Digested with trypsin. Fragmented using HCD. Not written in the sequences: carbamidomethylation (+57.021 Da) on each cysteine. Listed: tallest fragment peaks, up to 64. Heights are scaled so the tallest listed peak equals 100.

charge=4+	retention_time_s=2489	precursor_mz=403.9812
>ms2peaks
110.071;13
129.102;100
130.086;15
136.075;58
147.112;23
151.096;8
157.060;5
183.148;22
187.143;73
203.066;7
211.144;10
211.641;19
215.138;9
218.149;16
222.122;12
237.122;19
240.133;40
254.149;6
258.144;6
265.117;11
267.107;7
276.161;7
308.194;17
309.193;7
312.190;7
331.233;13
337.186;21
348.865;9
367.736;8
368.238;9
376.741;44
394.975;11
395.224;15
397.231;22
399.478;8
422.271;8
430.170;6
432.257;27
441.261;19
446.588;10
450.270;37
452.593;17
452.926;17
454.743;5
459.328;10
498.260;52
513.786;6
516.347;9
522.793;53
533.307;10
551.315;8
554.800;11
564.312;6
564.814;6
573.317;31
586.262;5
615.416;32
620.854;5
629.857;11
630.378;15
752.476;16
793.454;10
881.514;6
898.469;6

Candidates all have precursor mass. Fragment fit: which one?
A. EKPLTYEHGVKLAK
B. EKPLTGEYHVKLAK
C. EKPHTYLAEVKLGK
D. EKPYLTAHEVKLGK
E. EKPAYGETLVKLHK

A: EKPLTYEHGVKLAK. Per candidate, the matched b and y ions number 15 for A, 10 for B, 4 for C, 6 for D and 4 for E.

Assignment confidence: 99%
Peak labels: 147.112 (y1) | 218.149 (y2) | 331.233 (y3) | 459.328 (y4) | 615.416 (y6) | 752.476 (y7) | 376.741 (y7^2+) | 881.514 (y8) | 441.261 (y8^2+) | 522.793 (y9^2+) | 348.865 (y9^3+) | 573.317 (y10^2+) | 629.857 (y11^2+) | 452.593 (y12^3+) | 258.144 (b2) | 129.102 (y1-18) | 130.086 (y1-17) | 432.257 (y8-18^2+) | 513.786 (y9-18^2+) | 564.312 (y10-18^2+) | 620.854 (y11-18^2+) | 240.133 (b2-18) | 337.186 (b3-18) | 450.270 (b4-18) | 551.315 (b5-18) | 276.161 (b5-18^2+) | 399.478 (precursor-18^4+) | 183.148 (internal PL-28) | 187.143 (internal LT-28) | 211.144 (internal PL) | 215.138 (internal LT) | 237.122 (internal TY-28) | 265.117 (internal TY) | 267.107 (internal EH) | 312.190 (internal PLT) | 430.170 (internal YEH) | 110.071 (H immonium) | 136.075 (Y immonium) | 452.926 (y12^3+ isotope) | 564.814 (y10-18^2+ isotope)